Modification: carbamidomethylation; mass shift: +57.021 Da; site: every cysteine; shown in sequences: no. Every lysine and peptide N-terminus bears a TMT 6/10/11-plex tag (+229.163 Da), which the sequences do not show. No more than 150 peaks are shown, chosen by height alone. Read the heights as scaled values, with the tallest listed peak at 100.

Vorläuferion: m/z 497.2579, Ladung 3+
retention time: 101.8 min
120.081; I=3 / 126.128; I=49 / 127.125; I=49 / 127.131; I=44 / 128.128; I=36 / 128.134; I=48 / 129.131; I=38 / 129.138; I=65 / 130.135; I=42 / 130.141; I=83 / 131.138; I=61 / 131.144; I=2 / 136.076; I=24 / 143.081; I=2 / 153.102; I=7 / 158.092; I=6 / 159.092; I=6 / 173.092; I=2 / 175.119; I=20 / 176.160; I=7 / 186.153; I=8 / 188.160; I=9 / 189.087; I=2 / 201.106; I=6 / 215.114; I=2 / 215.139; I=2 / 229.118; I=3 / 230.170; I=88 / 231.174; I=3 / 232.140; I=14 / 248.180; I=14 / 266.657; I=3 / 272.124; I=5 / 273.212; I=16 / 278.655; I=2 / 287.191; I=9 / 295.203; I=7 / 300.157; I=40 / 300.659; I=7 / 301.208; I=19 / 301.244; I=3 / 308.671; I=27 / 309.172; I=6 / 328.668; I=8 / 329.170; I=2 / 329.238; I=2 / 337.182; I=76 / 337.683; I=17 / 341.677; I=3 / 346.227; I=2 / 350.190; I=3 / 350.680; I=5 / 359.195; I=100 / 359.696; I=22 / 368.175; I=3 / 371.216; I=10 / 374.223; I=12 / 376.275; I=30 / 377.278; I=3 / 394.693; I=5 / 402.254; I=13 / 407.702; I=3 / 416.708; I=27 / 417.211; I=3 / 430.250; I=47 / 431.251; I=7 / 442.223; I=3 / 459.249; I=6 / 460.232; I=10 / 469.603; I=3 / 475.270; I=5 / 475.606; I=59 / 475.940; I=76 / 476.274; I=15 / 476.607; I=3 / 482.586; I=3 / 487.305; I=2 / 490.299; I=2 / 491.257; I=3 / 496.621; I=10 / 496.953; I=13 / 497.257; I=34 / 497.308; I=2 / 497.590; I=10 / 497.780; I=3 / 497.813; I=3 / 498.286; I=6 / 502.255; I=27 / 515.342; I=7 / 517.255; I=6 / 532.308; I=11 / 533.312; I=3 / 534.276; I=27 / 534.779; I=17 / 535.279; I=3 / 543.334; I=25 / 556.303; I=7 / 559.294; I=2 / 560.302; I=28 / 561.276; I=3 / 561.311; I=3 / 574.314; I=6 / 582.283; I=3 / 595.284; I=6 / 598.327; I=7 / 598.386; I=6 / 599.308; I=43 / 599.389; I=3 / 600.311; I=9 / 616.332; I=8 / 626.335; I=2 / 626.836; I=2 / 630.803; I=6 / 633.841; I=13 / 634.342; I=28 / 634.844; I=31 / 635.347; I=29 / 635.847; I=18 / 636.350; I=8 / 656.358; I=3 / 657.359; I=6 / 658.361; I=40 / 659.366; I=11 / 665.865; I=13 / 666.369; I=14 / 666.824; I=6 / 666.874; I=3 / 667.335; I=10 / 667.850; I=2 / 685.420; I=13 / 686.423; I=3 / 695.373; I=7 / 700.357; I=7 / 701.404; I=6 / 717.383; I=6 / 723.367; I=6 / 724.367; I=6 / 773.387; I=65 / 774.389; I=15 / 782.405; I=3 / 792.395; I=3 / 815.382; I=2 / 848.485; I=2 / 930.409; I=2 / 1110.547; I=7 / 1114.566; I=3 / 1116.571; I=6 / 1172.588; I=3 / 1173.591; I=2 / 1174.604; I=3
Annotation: 175.119 y1, 232.140 y2, 616.332 y5, 308.671 y5 2+, 717.383 y6, 359.195 y6 2+, 416.708 y7 2+, 595.284 y10 2+, 301.208 b1, 430.250 b2, 543.334 b3, 658.361 b4, 773.387 b5, 158.092 y1-NH3, 215.114 y2-NH3, 371.216 y3-NH3, 502.255 y4-NH3, 599.308 y5-NH3, 300.157 y5-NH3 2+, 700.357 y6-NH3, 350.190 y6-H2O 2+, 350.680 y6-NH3 2+, 815.382 y7-NH3, 407.702 y7-H2O 2+, 930.409 y8-NH3, 273.212 a1, 402.254 a2, 515.342 a3, 491.257 precursor-H2O 3+, 497.257 precursor 3+, 229.118 internal LD, 442.223 internal PMRG, 230.170 tag ion, 126.128 tag reporter, 127.125 tag reporter, 127.131 tag reporter, 128.128 tag reporter, 128.134 tag reporter, 129.131 tag reporter, 129.138 tag reporter, 130.135 tag reporter, 130.141 tag reporter, 131.138 tag reporter, 131.144 tag reporter, 231.174 tag ion isotope, 300.659 y5-NH3 2+ isotope, 309.172 y5 2+ isotope, 359.696 y6 2+ isotope, 417.211 y7 2+ isotope, 431.251 b2 isotope, 497.590 precursor 3+ isotope, 600.311 y5-NH3 isotope, 659.366 b4 isotope, 774.389 b5 isotope
Call: AELDDTPMRGR
Confidence: 99%
Modified residues: only the fixed ones
Precursor error: -2.6 ppm
Bond coverage: 8 of 10
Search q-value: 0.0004
Source protein: Splicing factor, proline- and glutamine-rich (SFPQ, P23246)
Organism: Homo sapiens
Precursor neutral mass: 1488.752 Da

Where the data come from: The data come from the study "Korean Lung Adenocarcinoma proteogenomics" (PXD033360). The sample comes from Homo sapiens. Conditions of this sample: material: lung tissue; clinical group: never-smoker lung adenocarcinoma without EGFR or ALK alteration; extract: tryptic peptides, high-pH reversed-phase fraction, global proteome; fraction: 18. Protease for the digest: trypsin. Recorded with HCD fragmentation (instrument: Q Exactive).